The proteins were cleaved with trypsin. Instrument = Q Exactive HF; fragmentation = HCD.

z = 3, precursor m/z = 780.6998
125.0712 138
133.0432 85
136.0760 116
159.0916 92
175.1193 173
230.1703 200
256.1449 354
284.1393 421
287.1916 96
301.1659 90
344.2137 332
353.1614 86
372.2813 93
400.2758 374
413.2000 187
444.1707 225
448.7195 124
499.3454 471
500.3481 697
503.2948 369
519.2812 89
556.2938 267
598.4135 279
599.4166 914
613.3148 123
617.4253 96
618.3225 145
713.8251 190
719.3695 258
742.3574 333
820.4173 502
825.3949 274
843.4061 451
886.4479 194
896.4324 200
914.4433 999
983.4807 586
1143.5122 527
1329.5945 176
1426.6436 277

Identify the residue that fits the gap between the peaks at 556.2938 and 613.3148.
With a residue mass of 57.0215, glycine (G) matches the gap of 57.0210.

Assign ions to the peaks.
m/z 914.4433: b(7)
m/z 983.4807: y(8)
m/z 1143.5122: y(9)
m/z 820.4173: y(7)
m/z 843.4061: b(6)
m/z 284.1393: internal PW
m/z 503.2948: y(4)
m/z 256.1449: internal PW-28
m/z 742.3574: b(5)
m/z 344.2137: b(1)
m/z 1426.6436: y(11)
m/z 825.3949: b(6)-18
m/z 556.2938: b(3)
m/z 719.3695: y(6)
m/z 444.1707: internal PWC[Carbamidomethyl]
m/z 230.1703: tag ion
m/z 896.4324: b(7)-18
m/z 886.4479: a(7)
m/z 713.8251: y(11)^2
m/z 1329.5945: y(10)
m/z 175.1193: y(1)
m/z 618.3225: y(5)
m/z 613.3148: b(4)
m/z 136.0760: imm. Y
m/z 159.0916: imm. W
m/z 133.0432: imm. C(cam)

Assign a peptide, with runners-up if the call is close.
[TMT6plex]-NPDGETAPWC[Carbamidomethyl]YTTDSQLR (confidence 99%)